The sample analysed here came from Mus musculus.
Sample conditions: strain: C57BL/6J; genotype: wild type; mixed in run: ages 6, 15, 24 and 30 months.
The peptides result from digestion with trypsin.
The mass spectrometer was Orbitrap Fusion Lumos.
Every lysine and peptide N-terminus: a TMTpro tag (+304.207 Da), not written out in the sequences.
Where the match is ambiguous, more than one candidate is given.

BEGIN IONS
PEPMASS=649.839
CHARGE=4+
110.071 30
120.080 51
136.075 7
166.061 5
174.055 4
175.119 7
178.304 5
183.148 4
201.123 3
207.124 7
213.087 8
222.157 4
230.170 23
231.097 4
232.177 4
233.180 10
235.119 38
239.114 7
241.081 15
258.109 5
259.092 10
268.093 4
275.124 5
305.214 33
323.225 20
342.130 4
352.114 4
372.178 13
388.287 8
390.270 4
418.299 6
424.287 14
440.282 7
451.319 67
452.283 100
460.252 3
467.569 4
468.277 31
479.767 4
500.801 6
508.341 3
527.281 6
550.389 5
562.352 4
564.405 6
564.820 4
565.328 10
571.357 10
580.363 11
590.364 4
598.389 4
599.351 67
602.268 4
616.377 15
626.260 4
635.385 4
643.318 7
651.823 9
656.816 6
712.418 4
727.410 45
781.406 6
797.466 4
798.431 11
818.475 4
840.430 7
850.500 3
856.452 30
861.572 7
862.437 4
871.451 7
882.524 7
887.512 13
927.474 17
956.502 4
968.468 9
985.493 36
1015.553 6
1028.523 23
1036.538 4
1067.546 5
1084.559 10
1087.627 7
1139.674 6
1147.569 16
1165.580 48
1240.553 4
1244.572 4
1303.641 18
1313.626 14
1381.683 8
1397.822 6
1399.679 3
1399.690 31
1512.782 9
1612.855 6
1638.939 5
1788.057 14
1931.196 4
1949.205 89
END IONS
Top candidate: FFQEEVIPHHTEW(+31.99)EK [90%]
Modified residues: dioxidation on W13
Molecular formula: C108[13C]14H176N24[15N]4O34
Calculated mass: 2595.3255 Da
Explained intensity: 61%
Bond coverage: 14 of 14
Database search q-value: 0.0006
Protein match: Long-chain specific acyl-CoA dehydrogenase, mitochondrial (Acadl, P51174)
Species: Mus musculus
Order taken from the database: none
Fragment ions:
b1	452.28
b2	599.35
y1	451.32
imm. F	120.08
y6	1165.58
b3	727.41
internal-PH	235.12
b5	985.49
whole tag	305.21
y8	1399.69
b4	856.45
imm. H	110.07
y5	1028.52
y4	927.47
y6-H2O	1147.57
internal-EE-H2O	241.08
a1	424.29
internal-PHH	372.18
y2	580.36
y3	798.43
internal-EE	259.09
a2	571.36
b6	1084.56
y9	1512.78
b5-NH3	968.47
y7++	651.82
internal-TE-H2O	213.09
y8-H2O	1381.68
internal-HT	239.11
internal-PH-CO	207.12
y3-NH3	781.41
internal-HH	275.12
internal-QE	258.11
y11-NH3++	862.44
y2-H2O	562.35
internal-TE	231.10
internal-PHHTE	602.27